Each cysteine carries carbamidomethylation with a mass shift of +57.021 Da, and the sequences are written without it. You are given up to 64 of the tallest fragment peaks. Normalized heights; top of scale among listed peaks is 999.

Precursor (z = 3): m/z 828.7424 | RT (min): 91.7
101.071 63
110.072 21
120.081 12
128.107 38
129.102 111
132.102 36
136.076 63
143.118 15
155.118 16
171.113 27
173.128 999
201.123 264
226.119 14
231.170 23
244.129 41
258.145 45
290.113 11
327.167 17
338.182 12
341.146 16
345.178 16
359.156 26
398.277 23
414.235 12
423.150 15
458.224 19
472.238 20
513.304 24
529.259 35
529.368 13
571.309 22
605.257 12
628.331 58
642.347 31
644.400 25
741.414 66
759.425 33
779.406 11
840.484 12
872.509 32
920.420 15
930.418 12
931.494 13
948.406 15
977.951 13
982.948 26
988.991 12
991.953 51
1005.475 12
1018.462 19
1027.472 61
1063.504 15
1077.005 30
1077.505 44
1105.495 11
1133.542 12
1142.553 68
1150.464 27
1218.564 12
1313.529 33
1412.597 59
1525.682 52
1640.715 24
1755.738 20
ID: TVGSYDSLTSHSDYVIDDKVAVL, 99%
Mods: none; Chemical formula: C109H170N26O40; Calculated mass: 2483.2068 Da; Mass error: -0.6 ppm; Bond coverage: 10 of 22; Protein: SH3 and multiple ankyrin repeat domains protein 3 (SHANK3, Q9BYB0); Organism: Homo sapiens; Order not shown by the fragments: T1-V2, D6-V15, K19-A21
Labelled peaks: 110.072 [immonium H] | 132.102 [y1] | 136.076 [immonium Y] | 143.118 [internal VA-CO] | 171.113 [internal VA] | 173.128 [a2] | 201.123 [b2] | 231.170 [y2] | 244.129 [internal DK] | 258.145 [b3] | 327.167 [b4-H2O] | 345.178 [b4] | 359.156 [internal DDK] | 398.277 [internal KVAV] | 414.235 [internal DKVA] | 423.150 [internal GSYD] | 458.224 [internal DDKV] | 472.238 [internal IDDK] | 529.368 [y5] | 605.257 [b6-H2O] | 644.400 [y6] | 741.414 [y7-H2O] | 759.425 [y7] | 872.509 [y8] | 988.991 [y18 2+] | 1133.542 [y21-H2O 2+] | 1142.553 [y21 2+]

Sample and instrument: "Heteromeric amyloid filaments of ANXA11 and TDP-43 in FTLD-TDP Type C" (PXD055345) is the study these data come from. Organism(s): Homo sapiens. Recorded for this sample: material: prefrontal cortex, sarkosyl-insoluble filament extract; clinical group: FTLD-TDP type C; extract: sarkosyl-insoluble, chymotrypsin digest; fraction: 3. Digestion protease: chymotrypsin. Acquisition: HCD on Q Exactive Plus.